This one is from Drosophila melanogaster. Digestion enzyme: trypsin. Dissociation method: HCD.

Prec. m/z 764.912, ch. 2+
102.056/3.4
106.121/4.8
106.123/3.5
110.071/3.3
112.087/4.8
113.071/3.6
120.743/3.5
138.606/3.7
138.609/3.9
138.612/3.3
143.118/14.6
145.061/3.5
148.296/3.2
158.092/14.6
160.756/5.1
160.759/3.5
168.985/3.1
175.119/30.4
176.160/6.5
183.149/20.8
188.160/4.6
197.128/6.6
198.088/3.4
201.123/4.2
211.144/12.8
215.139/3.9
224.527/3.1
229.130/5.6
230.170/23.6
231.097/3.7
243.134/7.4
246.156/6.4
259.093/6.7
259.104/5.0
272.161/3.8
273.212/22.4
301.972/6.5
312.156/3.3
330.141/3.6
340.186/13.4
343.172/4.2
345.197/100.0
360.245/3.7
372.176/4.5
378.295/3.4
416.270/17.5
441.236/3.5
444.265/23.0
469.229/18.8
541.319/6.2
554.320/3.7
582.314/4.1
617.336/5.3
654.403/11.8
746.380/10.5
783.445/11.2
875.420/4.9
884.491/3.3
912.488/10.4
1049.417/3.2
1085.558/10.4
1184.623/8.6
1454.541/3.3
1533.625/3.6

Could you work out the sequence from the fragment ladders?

The neutral mass calculated from the precursor m/z 764.912 and charge 2+ is 1527.809 Da.

In the y series, reading runs from the C-terminus and begins at water plus a proton (19.018):
y1 175.119: +156.101 = R
y2 246.156: +71.037 = A
y? 617.336: +371.180 = a gap, left open
y? 746.380: +129.044 = E
y? 875.420: +129.040 = E
y? 1085.558: +210.138 = a gap that fits L/I + P (order open)
y? 1184.623: +99.065 = V
Final y -> MH+: 344.19 = D with the terminal +229.16

Starting from a proton (1.007), the b series reads from the N-terminus:
b1 345.197: +344.190 = D with the terminal +229.16
b2 444.265: +99.068 = V
b3 541.319: +97.054 = P
b4 654.403: +113.084 = L/I
b5 783.445: +129.042 = E
b6 912.488: +129.043 = E

Result: [TMT6plex]-DVPLEE[371.180 Da]AR, incomplete where a mass is shown. Any L could be I.

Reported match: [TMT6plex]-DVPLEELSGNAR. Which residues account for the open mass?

371.180 Da is LSGN, whose residues add up to 371.180.
The peptide's calculated mass is 1527.810 Da.

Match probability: 99%
Assigned peaks: 102.056 = Imm-E; 112.087 = Imm-R-NH3; 145.061 = internal SG; 158.092 = y1-NH3; 175.119 = y1; 183.149 = internal PL-CO; 197.128 = internal VP; 201.123 = internal LS; 211.144 = internal PL; 215.139 = internal LE-CO; 229.130 = y2-NH3; 230.170 = cleaved tag; 231.097 = internal EE-CO; 243.134 = internal LE; 246.156 = y2; 259.093 = internal EE; 259.104 = internal SGN; 330.141 = internal SGNA; 340.186 = internal PLE; 343.172 = y3-NH3; 345.197 = b1; 372.176 = internal LEE; 416.270 = a2; 444.265 = b2; 469.229 = internal PLEE; 541.319 = b3; 582.314 = internal PLEEL; 617.336 = y6; 654.403 = b4; 746.380 = y7; 783.445 = b5; 875.420 = y8; 884.491 = a6; 912.488 = b6; 1085.558 = y10; 1184.623 = y11